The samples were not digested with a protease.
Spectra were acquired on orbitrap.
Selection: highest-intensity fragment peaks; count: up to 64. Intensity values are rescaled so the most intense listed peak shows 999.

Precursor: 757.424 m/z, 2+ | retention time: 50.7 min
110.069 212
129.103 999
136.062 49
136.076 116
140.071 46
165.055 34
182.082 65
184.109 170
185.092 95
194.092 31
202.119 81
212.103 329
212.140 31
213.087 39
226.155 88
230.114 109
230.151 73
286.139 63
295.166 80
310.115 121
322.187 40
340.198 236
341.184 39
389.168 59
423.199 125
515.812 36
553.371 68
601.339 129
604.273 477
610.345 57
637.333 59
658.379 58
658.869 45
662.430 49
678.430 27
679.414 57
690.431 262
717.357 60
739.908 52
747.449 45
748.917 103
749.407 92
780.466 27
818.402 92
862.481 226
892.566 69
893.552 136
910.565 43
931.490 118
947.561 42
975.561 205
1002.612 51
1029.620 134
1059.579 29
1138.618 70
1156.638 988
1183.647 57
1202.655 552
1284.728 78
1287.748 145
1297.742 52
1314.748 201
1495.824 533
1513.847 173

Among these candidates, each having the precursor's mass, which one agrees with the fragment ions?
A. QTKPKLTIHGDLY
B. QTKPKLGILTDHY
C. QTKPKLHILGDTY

The answer is A.

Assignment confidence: very strong, 99%
Peak identities:
110.069,immonium H
136.076,immonium Y
182.082,y1
202.119,a2
212.103,b2-H2O
212.140,int. TK-H2O
213.087,b2-NH3
226.155,int. KP
230.114,b2
230.151,int. TK
286.139,int. GDL
295.166,y2
310.115,int. HGD
340.198,b3-H2O
341.184,b3-NH3
423.199,int. IHGD
515.812,b9-NH3++
553.371,int. PKLTI
601.339,b11-H2O++
604.273,y5
610.345,b11++
658.379,b12-NH3++
678.430,b6-H2O
679.414,b6-NH3
690.431,int. PKLTIH
717.357,y6
748.917,precursor-NH3++
780.466,b7-NH3
818.402,y7
892.566,b8-H2O
893.552,b8-NH3
910.565,b8
931.490,y8
1029.620,b9-H2O
1059.579,y9
1138.618,y10-H2O
1156.638,y10
1202.655,b11-NH3
1284.728,y11
1314.748,b12-H2O
1513.847,precursor